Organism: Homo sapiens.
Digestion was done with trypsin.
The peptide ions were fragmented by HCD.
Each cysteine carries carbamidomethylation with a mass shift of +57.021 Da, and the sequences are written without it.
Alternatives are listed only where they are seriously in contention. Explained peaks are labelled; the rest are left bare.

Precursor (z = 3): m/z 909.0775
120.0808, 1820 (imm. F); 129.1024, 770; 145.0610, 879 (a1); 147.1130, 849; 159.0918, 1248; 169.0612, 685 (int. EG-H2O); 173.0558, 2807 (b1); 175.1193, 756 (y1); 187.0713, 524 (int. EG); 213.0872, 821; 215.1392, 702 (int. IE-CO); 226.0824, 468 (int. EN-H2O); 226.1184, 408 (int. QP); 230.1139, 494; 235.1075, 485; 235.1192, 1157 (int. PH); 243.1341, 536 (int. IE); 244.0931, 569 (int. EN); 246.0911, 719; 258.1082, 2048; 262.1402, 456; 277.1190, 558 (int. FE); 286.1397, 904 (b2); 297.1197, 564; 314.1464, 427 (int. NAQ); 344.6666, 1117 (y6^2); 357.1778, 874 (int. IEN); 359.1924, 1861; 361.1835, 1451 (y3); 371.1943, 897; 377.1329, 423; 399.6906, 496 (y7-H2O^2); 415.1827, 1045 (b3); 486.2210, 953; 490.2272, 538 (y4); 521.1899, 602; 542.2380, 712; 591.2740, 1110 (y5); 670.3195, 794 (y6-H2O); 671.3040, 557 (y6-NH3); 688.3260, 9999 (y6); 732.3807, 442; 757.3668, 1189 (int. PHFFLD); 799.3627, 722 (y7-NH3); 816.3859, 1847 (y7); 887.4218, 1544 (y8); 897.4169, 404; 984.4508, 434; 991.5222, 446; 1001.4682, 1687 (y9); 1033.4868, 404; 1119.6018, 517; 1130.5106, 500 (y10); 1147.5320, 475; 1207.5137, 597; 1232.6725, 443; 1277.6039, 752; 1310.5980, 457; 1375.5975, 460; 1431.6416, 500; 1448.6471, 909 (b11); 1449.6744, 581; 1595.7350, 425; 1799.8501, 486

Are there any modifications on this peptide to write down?
Yes. Modification(s): carbamylation on the N-terminus.

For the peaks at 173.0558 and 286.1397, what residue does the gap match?
A difference of 113.0839 is observed; it matches leucine or isoleucine (L/I), residue mass 113.0841.

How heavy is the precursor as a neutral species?
(m/z − 1.00728) × 3 = 2724.211 Da.

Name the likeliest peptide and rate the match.
[+43.0058]-EIENYPHFFLDFENAQPTEGER
Probability: 99%

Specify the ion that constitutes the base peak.
m/z 688.3260 = y6; the last 6 residues (PTEGER), charge 1+.